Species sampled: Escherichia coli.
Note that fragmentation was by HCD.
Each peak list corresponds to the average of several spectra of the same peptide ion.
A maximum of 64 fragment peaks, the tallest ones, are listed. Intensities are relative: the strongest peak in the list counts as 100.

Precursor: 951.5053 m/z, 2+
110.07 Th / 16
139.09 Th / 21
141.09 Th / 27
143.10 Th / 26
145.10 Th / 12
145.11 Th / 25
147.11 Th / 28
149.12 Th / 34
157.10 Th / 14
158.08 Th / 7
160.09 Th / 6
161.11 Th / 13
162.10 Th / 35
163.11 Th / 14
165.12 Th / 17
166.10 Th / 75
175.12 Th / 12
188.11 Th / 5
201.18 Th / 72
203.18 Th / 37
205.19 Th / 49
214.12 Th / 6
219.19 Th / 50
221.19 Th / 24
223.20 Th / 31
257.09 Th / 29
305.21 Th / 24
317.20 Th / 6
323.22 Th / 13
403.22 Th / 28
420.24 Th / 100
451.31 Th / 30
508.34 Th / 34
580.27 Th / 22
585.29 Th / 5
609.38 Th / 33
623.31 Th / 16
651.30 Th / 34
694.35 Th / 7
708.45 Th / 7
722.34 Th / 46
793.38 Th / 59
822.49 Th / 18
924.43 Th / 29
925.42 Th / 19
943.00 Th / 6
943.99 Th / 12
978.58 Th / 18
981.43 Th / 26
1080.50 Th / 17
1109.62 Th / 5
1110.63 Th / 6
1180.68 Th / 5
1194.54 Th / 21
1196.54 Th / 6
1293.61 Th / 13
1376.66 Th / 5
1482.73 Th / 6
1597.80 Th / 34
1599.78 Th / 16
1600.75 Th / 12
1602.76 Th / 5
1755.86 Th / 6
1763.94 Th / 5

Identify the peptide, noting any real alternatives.
(+304.21)-DC(+57.02)AAAMGVNVTGK(+304.21)
Chance of being right: 99%

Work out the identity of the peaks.
| m/z | ion |
|---|---|
| 214.12 | AAA internal |
| 305.21 | intact tag |
| 420.24 | b1 |
| 451.31 | y1 |
| 508.34 | y2 |
| 580.27 | b2 |
| 609.38 | y3 |
| 623.31 | a3 |
| 651.30 | b3 |
| 694.35 | a4 |
| 708.45 | y4 |
| 722.34 | b4 |
| 793.38 | b5 |
| 822.49 | y5 |
| 924.43 | b6 |
| 925.42 | b6 13C |
| 943.00 | precursor-NH3²⁺ |
| 978.58 | y7 |
| 981.43 | b7 |
| 1080.50 | b8 |
| 1109.62 | y8 |
| 1110.63 | y8 13C |
| 1180.68 | y9 |
| 1194.54 | b9 |
| 1293.61 | b10 |
| 1376.66 | b11-H2O |
| 1482.73 | y12 |

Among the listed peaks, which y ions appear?
y1, y2, y3, y4, y5, y7, y8, y9 and y12.

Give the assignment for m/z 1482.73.
Ion y12 is the peak at m/z 1482.73: the last 12 residues (CAAAMGVNVTGK), charge 1+.

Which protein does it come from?
Probable alcohol dehydrogenase (yiaY, P37686), residues 302 to 314.